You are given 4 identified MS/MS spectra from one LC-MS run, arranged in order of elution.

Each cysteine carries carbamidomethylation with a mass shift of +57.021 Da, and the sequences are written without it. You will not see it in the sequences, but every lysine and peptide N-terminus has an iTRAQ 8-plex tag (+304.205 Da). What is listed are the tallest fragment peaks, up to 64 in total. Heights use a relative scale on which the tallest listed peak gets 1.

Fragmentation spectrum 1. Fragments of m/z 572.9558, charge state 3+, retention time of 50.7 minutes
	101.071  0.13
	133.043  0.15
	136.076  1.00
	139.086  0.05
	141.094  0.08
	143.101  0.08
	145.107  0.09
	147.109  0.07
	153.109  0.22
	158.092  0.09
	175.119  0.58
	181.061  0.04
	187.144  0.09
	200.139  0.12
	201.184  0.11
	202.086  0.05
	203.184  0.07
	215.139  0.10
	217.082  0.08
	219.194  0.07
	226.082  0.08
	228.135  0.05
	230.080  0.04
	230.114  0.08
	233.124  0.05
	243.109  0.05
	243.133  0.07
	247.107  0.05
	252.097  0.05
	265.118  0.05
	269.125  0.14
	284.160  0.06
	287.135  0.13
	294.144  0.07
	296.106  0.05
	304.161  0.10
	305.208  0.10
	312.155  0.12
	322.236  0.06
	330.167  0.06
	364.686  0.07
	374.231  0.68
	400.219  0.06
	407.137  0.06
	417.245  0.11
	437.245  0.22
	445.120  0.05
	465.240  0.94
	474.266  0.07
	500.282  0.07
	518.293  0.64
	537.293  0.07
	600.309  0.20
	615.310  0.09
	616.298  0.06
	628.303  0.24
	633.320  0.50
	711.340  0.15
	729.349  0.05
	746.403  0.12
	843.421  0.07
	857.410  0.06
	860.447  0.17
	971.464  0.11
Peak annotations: [(175.119, "y1"), (304.161, "y2"), (417.245, "y3"), (518.293, "y4"), (633.320, "y5"), (746.403, "y6"), (860.447, "y7"), (465.240, "b1"), (628.303, "b2"), (729.349, "b3"), (857.410, "b4"), (971.464, "b5"), (158.092, "y1-NH3"), (287.135, "y2-NH3"), (400.219, "y3-NH3"), (500.282, "y4-H2O"), (615.310, "y5-H2O"), (616.298, "y5-NH3"), (843.421, "y7-NH3"), (711.340, "b3-H2O"), (437.245, "a1"), (600.309, "a2"), (187.144, "internal TL-CO"), (200.139, "internal NI-CO"), (215.139, "internal TL"), (217.082, "internal DT"), (228.135, "internal NI"), (230.114, "internal TQ"), (243.109, "internal QN"), (243.133, "internal LE"), (247.107, "internal YT-H2O"), (265.118, "internal YT"), (312.155, "internal IDT-H2O"), (330.167, "internal IDT"), (101.071, "immonium Q"), (133.043, "immonium C(cam)"), (136.076, "immonium Y"), (305.208, "cleaved tag")]
Putative peptide: CYTQNIDTLER, 99%
Molecular formula: C65[13C]7H117N20[15N]O25S
Bond coverage: 10 of 10
Measured neutral mass: 1715.846 Da
Residues whose order the peaks leave open: none

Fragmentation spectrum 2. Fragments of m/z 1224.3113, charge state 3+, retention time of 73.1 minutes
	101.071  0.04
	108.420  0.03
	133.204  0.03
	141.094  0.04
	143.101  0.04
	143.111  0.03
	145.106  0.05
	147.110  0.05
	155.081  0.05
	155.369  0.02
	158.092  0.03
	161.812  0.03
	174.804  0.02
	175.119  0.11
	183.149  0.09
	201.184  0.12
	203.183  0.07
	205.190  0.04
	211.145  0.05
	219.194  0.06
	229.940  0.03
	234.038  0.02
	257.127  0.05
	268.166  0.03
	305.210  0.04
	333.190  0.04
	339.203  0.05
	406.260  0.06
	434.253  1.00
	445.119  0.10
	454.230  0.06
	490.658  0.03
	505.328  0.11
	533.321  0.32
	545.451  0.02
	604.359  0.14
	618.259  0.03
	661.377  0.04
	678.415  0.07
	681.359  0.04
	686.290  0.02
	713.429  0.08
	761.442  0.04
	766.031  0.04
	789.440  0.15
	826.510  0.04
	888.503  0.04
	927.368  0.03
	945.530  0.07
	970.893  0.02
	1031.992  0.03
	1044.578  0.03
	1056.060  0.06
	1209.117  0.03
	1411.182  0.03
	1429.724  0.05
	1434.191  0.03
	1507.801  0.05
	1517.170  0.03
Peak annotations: [(175.119, "y1"), (333.190, "y3"), (713.429, "y7"), (826.510, "y8"), (1429.724, "y14"), (1209.117, "y22^2"), (434.253, "b1"), (533.321, "b2"), (604.359, "b3"), (661.377, "b4"), (789.440, "b5"), (888.503, "b6"), (945.530, "b7"), (1044.578, "b8"), (158.092, "y1-NH3"), (406.260, "a1"), (505.328, "a2"), (761.442, "a5"), (155.081, "internal GP"), (183.149, "internal PL-CO"), (211.145, "internal PL"), (257.127, "internal AGQ"), (268.166, "internal IGP"), (339.203, "internal PLQ"), (454.230, "internal PLQD"), (101.071, "immonium Q"), (305.210, "cleaved tag")]
Putative peptide: EVAGQVGVPLQDLM(ox)VRNDSPCGTTIGPILASR, 90%
Molecular formula: C149[13C]7H264N45[15N]O51S2
Bond coverage: 14 of 31
Measured neutral mass: 3669.912 Da
Residues whose order the peaks leave open: P9-L10, Q11-D18, S19-T24, G26-L29, A30-S31

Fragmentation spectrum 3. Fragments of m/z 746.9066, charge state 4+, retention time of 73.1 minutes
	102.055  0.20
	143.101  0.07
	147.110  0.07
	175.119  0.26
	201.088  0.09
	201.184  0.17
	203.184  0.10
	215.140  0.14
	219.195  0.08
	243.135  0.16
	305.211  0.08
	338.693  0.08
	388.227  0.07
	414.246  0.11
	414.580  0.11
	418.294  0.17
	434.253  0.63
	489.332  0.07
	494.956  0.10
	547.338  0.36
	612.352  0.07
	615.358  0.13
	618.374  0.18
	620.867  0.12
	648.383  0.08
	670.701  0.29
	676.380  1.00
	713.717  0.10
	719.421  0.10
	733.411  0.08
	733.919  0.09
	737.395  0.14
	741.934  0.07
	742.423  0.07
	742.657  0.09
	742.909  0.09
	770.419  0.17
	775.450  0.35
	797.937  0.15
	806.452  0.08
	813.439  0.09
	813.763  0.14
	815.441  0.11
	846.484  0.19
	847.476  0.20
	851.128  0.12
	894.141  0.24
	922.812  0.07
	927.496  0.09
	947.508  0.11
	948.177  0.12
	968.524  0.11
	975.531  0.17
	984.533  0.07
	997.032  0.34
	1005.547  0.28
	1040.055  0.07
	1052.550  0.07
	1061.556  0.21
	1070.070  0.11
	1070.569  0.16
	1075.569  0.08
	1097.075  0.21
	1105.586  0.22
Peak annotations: [(175.119, "y1"), (615.358, "y5"), (815.441, "y7"), (620.867, "y10^2"), (414.246, "y10^3"), (741.934, "y12^2"), (494.956, "y12^3"), (806.452, "y13^2"), (1005.547, "y18^2"), (670.701, "y18^3"), (1070.070, "y19^2"), (713.717, "y19^3"), (1105.586, "y20^2"), (737.395, "y20^3"), (770.419, "y21^3"), (813.439, "y22^3"), (851.128, "y23^3"), (434.253, "b1"), (547.338, "b2"), (676.380, "b3"), (775.450, "b4"), (846.484, "b5"), (975.531, "b6"), (612.352, "y10-NH3^2"), (733.411, "y12-NH3^2"), (797.937, "y13-NH3^2"), (847.476, "y14-NH3^2"), (968.524, "y17-NH3^2"), (997.032, "y18-NH3^2"), (1061.556, "y19-NH3^2"), (1097.075, "y20-NH3^2"), (648.383, "a3"), (742.657, "p-NH3^4"), (201.088, "internal AE"), (215.140, "internal LE-CO"), (243.135, "internal LE"), (102.055, "immonium E"), (305.211, "cleaved tag"), (414.580, "y10^3 M+1"), (733.919, "y12-NH3^2 M+1"), (742.423, "y12^2 M+1"), (742.909, "p-NH3^4 M+1"), (813.763, "y22^3 M+1"), (1070.569, "y19^2 M+1")]
Putative peptide: ELEVAEGGGQVELERLRAEAQQLR, 99%
Molecular formula: C119[13C]7H214N39[15N]O43
Bond coverage: 12 of 23
Measured neutral mass: 2983.597 Da
Residues whose order the peaks leave open: G7-V11, L13-E14, R15-R17, A18-E19, A20-L23

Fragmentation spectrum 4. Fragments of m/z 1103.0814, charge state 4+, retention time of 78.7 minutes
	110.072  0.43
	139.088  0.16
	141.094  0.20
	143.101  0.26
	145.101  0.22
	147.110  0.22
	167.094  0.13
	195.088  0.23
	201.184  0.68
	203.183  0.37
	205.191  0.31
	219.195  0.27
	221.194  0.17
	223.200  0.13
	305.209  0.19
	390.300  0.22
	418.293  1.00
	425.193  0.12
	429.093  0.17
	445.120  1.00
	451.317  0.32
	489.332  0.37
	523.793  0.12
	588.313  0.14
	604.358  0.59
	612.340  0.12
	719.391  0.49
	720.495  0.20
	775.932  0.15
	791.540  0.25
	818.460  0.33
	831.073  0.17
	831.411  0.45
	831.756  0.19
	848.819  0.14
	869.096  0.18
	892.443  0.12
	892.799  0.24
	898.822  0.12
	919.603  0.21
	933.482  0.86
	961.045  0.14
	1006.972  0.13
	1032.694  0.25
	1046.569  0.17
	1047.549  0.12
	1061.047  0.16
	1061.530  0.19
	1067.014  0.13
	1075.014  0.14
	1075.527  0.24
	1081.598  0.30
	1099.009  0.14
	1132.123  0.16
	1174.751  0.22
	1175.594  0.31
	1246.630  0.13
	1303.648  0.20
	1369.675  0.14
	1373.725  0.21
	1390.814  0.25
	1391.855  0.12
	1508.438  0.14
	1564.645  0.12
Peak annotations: [(451.317, "y1"), (720.495, "y3"), (791.540, "y4"), (919.603, "y5"), (1032.694, "y6"), (1174.751, "y8"), (1390.814, "y10"), (775.932, "y11^2"), (1081.598, "y18^2"), (418.293, "b1"), (489.332, "b2"), (604.358, "b3"), (719.391, "b4"), (818.460, "b5"), (933.482, "b6"), (1046.569, "b7"), (1175.594, "b8"), (1303.648, "b9"), (1075.014, "b17^2"), (831.073, "b21^3"), (892.443, "b23^3"), (390.300, "a1"), (167.094, "internal HG-CO"), (195.088, "internal HG"), (110.072, "immonium H"), (305.209, "cleaved tag"), (831.411, "b21^3 M+1"), (831.756, "b21^3 M+2"), (1075.527, "b17^2 M+1")]
Putative peptide: LADDVDLEQVANETHGHVGADLAALCSEAALQAIRK, 99%
Molecular formula: C174[13C]14H310N54[15N]2O63S
Bond coverage: 21 of 35
Measured neutral mass: 4408.296 Da
Residues whose order the peaks leave open: V10-H17, G19-D21, L22-A23, A24-L25, S27-E28, I34-R35

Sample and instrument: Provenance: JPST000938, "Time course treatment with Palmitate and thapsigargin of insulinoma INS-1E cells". Species: Rattus rattus. Sample conditions: material: INS-1E insulinoma cells; strain: INS-1E. Digested with trypsin. Fragmentation: HCD; instrument: LTQ Orbitrap Velos.